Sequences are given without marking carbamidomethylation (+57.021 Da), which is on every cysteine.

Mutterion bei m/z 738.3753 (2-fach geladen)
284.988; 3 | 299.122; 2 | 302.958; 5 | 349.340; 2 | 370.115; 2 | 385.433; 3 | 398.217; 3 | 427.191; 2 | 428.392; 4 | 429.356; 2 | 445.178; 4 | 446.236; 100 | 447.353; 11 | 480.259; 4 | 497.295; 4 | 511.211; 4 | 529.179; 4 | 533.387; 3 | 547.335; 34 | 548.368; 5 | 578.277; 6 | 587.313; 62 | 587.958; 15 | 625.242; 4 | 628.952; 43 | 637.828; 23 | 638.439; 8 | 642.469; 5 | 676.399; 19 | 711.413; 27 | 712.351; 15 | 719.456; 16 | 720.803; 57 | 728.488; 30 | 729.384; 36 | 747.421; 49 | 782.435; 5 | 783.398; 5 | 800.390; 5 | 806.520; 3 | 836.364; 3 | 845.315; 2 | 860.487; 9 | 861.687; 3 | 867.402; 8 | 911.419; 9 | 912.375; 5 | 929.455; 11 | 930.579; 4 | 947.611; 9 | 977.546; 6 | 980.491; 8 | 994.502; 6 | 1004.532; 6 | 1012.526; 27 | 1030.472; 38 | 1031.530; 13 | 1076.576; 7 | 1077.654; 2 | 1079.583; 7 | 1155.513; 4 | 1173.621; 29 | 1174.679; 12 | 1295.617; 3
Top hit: SNTPESIAETPPAR[Label:13C(6)]
Confidence in the match: 0.99
Elemental formula: C55[13C]6H100N18O24 | Monoisotopic mass: 1474.7359 Da | Share of listed intensity explained: 40% | Cleavages seen: 9 of 13 | From protein: Insulin receptor substrate 2 (IRS2, Q9Y4H2) | Organism: Homo sapiens | Observed mass: 1474.736 Da | Residues the ladder does not order: S1-N2, E5-S6, P11-A13
Fragment annotation: 511.211 [b5-H2O] | 547.335 [y5] | 587.313 [y11²⁺] | 637.828 [y12²⁺] | 676.399 [y6] | 729.384 [p-H2O²⁺] | 747.421 [y7] | 800.390 [b8] | 860.487 [y8] | 911.419 [b9-H2O] | 912.375 [b9-NH3] | 929.455 [b9] | 1030.472 [b10] | 1076.576 [y10] | 1173.621 [y11] | 1295.617 [b13]

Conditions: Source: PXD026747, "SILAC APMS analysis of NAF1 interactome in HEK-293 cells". In terms of species, the sample is from Homo sapiens. Recorded for this sample: strain: Flp-In T-REx 293; material: cells; time: 3 h induction. Proteins were digested with trypsin. Instrument = LTQ Orbitrap Elite. Peaks come from MaxQuant's processed lists, in which most multiply charged fragments are given as 1+.